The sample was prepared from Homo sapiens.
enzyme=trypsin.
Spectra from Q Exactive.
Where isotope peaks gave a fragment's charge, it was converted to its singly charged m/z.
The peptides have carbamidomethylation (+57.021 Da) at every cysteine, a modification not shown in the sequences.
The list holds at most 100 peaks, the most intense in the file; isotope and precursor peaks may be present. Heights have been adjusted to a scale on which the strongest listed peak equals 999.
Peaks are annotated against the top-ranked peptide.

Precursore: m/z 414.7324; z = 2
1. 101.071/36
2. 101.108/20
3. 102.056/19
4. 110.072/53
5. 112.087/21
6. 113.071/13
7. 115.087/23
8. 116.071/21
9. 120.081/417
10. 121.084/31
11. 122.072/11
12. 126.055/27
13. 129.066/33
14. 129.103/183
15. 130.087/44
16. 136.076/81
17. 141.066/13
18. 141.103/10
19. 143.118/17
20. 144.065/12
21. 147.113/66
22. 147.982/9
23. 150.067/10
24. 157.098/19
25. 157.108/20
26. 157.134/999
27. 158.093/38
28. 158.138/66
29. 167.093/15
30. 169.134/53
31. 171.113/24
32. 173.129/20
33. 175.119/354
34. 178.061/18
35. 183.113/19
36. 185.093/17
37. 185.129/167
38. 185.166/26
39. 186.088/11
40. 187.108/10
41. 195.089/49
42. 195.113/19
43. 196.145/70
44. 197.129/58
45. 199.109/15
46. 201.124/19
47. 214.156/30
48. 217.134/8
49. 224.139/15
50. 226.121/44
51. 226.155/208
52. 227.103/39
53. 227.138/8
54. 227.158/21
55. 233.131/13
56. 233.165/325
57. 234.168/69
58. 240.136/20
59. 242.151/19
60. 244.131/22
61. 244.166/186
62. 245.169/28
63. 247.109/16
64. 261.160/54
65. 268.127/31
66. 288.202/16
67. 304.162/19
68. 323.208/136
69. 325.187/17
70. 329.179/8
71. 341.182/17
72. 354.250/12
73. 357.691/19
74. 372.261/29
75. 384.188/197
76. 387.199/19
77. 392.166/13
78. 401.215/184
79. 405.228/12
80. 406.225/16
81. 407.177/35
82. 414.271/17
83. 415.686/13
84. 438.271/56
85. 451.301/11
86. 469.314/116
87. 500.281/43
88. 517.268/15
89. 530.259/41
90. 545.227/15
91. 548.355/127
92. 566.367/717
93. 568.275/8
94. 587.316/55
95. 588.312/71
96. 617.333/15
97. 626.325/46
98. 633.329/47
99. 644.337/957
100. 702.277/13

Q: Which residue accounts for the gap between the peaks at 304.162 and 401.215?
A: Subtraction gives 97.053, which matches the residue mass of proline (P) (97.053).

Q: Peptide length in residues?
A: 8 residues.

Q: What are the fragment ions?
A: 157.134 a2, 644.337 y6, 175.119 y1, 384.188 y3-17, 401.215 y3, 185.129 b2, 158.138 a2 isotope, 197.129 VP internal, 587.316 y5, 169.134 VP-28 internal, 626.325 y6-18, 226.121 GSV-18 internal, 500.281 y4, 227.103 PE internal, 158.093 y1-17, 214.156 a3, 171.113 IG internal, 244.131 GSV internal, 112.087 immonium R-17, 157.108 y1-18, 242.151 b3, 304.162 y2, 102.056 immonium E, 341.182 GSVP internal, 143.118 IG-28 internal, 224.139 b3-18, 199.109 PE-28 internal, 187.108 SV internal, 329.179 b4

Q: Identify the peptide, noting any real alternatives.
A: AIGSVPER
How sure: 99%

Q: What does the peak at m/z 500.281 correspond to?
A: Peak at m/z 500.281, assigned y4: the last 4 residues (VPER), charge 1+.

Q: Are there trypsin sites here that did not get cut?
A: None were missed.

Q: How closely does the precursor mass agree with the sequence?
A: The calculated m/z equals 414.7323; accordingly, the error equals +0.2 ppm.

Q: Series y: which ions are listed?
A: y1, y2, y3, y4, y5 and y6.